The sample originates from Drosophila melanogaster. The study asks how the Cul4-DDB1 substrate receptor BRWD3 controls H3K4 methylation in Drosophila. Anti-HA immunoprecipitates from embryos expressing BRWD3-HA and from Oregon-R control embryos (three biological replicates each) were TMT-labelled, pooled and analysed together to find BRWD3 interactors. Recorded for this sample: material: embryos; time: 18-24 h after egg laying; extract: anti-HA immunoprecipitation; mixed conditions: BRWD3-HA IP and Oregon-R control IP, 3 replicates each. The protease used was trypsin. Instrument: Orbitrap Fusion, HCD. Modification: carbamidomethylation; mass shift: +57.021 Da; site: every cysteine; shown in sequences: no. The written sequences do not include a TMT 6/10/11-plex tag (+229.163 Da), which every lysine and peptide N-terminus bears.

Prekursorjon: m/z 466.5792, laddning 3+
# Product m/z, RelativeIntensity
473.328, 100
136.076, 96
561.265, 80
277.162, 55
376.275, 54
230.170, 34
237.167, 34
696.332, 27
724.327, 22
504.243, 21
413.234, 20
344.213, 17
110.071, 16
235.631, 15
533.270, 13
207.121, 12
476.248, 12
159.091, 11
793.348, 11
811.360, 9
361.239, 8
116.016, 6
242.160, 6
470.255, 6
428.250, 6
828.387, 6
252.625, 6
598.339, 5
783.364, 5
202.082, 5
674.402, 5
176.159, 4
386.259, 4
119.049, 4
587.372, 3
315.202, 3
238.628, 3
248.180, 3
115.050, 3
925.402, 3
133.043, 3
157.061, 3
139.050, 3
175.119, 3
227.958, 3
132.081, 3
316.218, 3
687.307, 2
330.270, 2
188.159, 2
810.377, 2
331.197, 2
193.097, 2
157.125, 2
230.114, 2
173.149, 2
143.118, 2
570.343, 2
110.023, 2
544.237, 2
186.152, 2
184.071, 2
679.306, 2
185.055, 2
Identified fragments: 376.275 = y1 | 473.328 = y2 | 237.167 = y2++ | 587.372 = y3 | 674.402 = y4 | 344.213 = b1 | 504.243 = b2 | 561.265 = b3 | 724.327 = b4 | 811.360 = b5 | 925.402 = b6 | 570.343 = y3-NH3 | 544.237 = b3-NH3 | 793.348 = b5-H2O | 316.218 = a1 | 476.248 = a2 | 533.270 = a3 | 696.332 = a4 | 783.364 = a5 | 184.071 = internal SN-H2O | 202.082 = internal SN | 133.043 = imm(C(cam)) | 136.076 = imm(Y) | 230.170 = tag ion
Possible peptides: {"NCGYSNPK": "secure, 99%"}
Modifications: only the fixed ones
Chemical formula: C54[13C]8H98N14[15N]2O18S
Precursor error: -1.2 ppm
Intensity explained: 70%
Cleavages seen: 7 of 7
Neutral mass: 1396.716 Da
Order not shown by the fragments: none